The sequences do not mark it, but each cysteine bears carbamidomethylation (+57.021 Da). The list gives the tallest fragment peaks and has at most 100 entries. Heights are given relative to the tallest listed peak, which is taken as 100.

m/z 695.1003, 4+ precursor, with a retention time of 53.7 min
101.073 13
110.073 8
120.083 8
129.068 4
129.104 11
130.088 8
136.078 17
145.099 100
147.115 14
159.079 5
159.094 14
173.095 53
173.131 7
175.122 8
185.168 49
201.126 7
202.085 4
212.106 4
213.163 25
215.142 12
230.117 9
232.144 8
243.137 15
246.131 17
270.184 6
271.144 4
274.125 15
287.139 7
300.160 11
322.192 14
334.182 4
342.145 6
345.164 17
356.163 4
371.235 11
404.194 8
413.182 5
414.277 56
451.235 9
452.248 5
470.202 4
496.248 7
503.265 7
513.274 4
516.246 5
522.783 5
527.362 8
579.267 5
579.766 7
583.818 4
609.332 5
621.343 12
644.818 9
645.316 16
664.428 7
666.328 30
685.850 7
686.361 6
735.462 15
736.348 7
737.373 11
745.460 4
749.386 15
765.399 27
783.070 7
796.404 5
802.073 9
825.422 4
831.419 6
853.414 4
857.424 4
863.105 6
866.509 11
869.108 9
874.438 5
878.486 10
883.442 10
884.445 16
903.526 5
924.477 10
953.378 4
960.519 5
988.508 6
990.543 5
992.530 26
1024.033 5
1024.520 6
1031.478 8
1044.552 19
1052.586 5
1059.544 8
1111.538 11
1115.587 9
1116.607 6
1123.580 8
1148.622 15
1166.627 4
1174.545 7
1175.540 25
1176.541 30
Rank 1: TAGGSGTGAAAQHSQSLENWMAHIPGLK (confidence 0.99)
Mods: none; Chemical formula: C118H185N37O39S; Calculated monoisotopic mass: 2776.3351 Da; Mass error: +13.3 ppm; Matched intensity: 39%; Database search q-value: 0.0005; Neutral mass: 2776.372 Da
Matched peaks:
m/z 145.099: a(2)
m/z 414.277: y(4)
m/z 173.095: b(2)
m/z 749.386: y(21)+++
m/z 735.462: y(7)
m/z 159.094: imm(W)
m/z 147.115: y(1)
m/z 322.192: internal AHI
m/z 101.073: imm(Q)
m/z 866.509: y(8)
m/z 129.104: y(1)-H2O
m/z 924.477: y(16)++
m/z 869.108: y(26)+++
m/z 230.117: b(3)
m/z 802.073: y(23)+++
m/z 527.362: y(5)
m/z 1123.580: y(21)++
m/z 110.073: imm(H)
m/z 1059.544: y(19)++
m/z 130.088: y(1)-NH3
m/z 664.428: y(6)
m/z 287.139: b(4)
m/z 783.070: y(22)+++
m/z 988.508: y(17)++
m/z 1024.033: y(18)++
m/z 413.182: b(6)-H2O
m/z 1052.586: y(9)
m/z 202.085: internal GGS
m/z 212.106: b(3)-H2O
m/z 356.163: b(5)-H2O
m/z 583.818: y(10)++
m/z 1166.627: y(10)
m/z 271.144: internal AAQ
Probably mixed in: LEGVNLVYVGDGR/2 at m/z 695.88, with y(1) 175.122, y(2) 232.144, b(2) 243.137, b(3) 300.160, y(4) 404.194, y(5) 503.265, b(5) 513.274, y(6) 666.328, y(7) 765.399, y(8) 878.486, y(9) 992.530, y(11) 1148.622

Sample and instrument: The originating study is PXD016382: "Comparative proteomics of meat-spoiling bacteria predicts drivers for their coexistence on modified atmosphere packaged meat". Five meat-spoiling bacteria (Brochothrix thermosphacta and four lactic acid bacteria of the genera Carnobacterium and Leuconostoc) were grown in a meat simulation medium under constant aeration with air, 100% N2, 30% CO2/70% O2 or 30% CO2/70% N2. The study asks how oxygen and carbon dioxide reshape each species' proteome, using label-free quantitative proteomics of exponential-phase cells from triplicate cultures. The digesting enzyme was trypsin. The instrument was Q Exactive HF-X, and the fragmentation method was HCD.